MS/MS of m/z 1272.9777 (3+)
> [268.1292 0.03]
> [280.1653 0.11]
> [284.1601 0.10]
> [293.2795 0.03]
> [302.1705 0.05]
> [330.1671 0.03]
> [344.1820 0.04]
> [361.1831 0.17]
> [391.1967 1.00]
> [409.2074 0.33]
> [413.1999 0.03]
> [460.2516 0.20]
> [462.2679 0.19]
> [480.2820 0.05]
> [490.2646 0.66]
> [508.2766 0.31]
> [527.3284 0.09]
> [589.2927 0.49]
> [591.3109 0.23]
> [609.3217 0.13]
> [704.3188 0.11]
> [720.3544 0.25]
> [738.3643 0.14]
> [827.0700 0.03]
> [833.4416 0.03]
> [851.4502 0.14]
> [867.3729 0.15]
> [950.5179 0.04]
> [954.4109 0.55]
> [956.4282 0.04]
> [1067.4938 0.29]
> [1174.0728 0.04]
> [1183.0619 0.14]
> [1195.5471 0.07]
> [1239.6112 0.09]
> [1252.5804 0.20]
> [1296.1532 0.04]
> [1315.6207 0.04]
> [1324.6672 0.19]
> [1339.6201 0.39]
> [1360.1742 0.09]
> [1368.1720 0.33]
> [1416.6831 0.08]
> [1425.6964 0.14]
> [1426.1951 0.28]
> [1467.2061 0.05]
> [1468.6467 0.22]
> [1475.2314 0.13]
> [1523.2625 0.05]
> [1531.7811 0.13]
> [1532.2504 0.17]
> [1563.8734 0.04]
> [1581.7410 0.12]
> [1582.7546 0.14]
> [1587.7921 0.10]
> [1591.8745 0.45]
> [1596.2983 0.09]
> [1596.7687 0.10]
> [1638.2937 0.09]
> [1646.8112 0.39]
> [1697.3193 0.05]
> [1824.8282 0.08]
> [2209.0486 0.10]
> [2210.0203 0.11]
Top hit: QPVTVTELVDSGILRPSTVNELESGQISYDEVGER
Match confidence: near certain, 99%
Next best: n/a
Chemical formula: C163H266N44O61 | Precursor error: +1.2 ppm | Bond coverage: 24 of 34 | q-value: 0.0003 | Organism: Homo sapiens
Peak labels:
- 284.1601: int. TVT-18
- 302.1705: int. TVT
- 330.1671: int. VTE
- 344.1820: int. TEL
- 361.1831: y3
- 409.2074: b4-17
- 460.2516: y4
- 508.2766: b5-17
- 589.2927: y5
- 609.3217: b6-17
- 704.3188: y6
- 738.3643: b7-17
- 851.4502: b8-17
- 867.3729: y7
- 950.5179: b9-17
- 954.4109: y8
- 1067.4938: y9
- 1174.0728: y21-18^2+
- 1183.0619: y21^2+
- 1195.5471: y10
- 1239.6112: y22^2+
- 1252.5804: y11
- 1296.1532: y23^2+
- 1324.6672: y24^2+
- 1339.6201: y12
- 1368.1720: y25^2+
- 1416.6831: y26-18^2+
- 1425.6964: y26^2+
- 1426.1951: y26^2+ 13C
- 1468.6467: y13
- 1475.2314: y27^2+
- 1523.2625: y28-17^2+
- 1531.7811: y28^2+
- 1581.7410: y14
- 1582.7546: y14 13C
- 1587.7921: y29-17^2+
- 1591.8745: b15-17
- 1596.2983: y29^2+
- 1638.2937: y30-17^2+
- 1646.8112: y30^2+
- 1824.8282: y16
- 2209.0486: y20

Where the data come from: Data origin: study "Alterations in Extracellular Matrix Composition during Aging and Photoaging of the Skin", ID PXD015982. Biological source: Homo sapiens. Recorded for this sample: material: skin, inner arm (sun-protected). Proteins were proteolysed with trypsin. The data come from LTQ Orbitrap Velos.